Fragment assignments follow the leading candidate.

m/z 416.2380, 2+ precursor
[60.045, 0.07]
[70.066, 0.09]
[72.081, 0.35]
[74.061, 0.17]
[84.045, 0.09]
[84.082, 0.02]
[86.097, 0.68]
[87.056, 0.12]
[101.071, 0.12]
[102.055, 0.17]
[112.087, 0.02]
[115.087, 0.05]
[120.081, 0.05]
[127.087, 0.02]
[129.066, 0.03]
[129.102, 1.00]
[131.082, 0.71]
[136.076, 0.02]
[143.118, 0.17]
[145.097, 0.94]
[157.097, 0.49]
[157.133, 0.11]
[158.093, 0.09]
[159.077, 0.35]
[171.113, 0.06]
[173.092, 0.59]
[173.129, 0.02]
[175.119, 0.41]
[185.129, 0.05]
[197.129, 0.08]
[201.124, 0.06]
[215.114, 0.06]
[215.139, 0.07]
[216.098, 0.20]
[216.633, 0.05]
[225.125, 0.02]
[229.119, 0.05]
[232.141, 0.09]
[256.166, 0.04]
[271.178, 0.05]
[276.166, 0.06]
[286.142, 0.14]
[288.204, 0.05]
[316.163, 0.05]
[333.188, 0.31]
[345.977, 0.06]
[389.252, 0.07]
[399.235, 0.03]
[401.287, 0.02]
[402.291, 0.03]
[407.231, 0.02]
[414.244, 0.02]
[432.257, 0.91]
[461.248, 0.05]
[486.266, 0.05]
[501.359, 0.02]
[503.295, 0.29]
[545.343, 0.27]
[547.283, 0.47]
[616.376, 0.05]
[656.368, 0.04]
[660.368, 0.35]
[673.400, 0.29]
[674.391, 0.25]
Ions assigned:
131.082	a2
86.097	imm(L/I)
175.119	y1
159.077	b2
673.400	y6
503.295	y4
216.098	b3
74.061	imm(T)
87.056	imm(N)
158.093	y1-NH3
389.252	y3
60.045	a1
276.166	y2
486.266	y4-NH3
616.376	y5
656.368	y6-NH3
112.087	imm(R-NH3)
407.231	precursor-H2O++
Top hit: SAGLNLTR [0.95]
Mods: none
Elemental formula: C34H62N12O12
Calculated monoisotopic mass: 830.4610 Da
Mass error: +0.5 ppm
Matched intensity: 31%
Backbone bonds with an ion: 6 of 7
Protein: Deoxyguanosinetriphosphate triphosphohydrolase (FRAAL2024, Q0RP60)
Protein's organism: Frankia alni

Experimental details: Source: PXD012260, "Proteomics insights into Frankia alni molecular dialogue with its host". The biological material was derived from Frankia alni ACN14a. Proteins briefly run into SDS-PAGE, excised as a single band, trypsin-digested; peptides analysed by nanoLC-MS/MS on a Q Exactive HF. Experimental condition: strain: ACN14a. The protease here was trypsin.